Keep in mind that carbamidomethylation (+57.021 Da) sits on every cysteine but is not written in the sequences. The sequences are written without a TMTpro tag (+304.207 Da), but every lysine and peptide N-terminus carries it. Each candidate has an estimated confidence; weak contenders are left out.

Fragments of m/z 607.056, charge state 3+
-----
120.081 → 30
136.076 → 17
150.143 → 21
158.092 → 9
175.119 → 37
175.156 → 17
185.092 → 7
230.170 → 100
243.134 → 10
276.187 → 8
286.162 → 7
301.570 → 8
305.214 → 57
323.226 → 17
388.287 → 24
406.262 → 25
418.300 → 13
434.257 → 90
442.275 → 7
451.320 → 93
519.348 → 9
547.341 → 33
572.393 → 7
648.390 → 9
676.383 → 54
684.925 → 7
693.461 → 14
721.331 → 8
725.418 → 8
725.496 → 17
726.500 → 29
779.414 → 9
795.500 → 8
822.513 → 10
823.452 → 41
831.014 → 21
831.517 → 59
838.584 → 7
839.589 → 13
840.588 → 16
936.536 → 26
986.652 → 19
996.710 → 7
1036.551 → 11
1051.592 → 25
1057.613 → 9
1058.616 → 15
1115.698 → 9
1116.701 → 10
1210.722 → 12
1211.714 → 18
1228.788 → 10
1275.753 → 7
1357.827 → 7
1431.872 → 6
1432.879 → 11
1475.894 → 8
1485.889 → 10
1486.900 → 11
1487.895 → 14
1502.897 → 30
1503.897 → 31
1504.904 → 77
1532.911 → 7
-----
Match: EIEFLKK
How sure: 0.60
Alternative assignments: ELEFLKK, 0.35
Annotation for the first candidate: 451.32: y1+, 996.71: y3+, 572.39: y4++, 693.46: y6++, 434.26: b1+, 547.34: b2+, 676.38: b3+, 823.45: b4+, 936.54: b5+, 684.93: b6++, 406.26: a1+, 519.35: a2+, 648.39: a3+, 120.08: immonium F, 305.21: whole tag

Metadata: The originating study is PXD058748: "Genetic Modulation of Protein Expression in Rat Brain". The sample derives from Rattus norvegicus. The sample: material: whole brain. Digestion: trypsin. Instrument and fragmentation method: Orbitrap Fusion, HCD.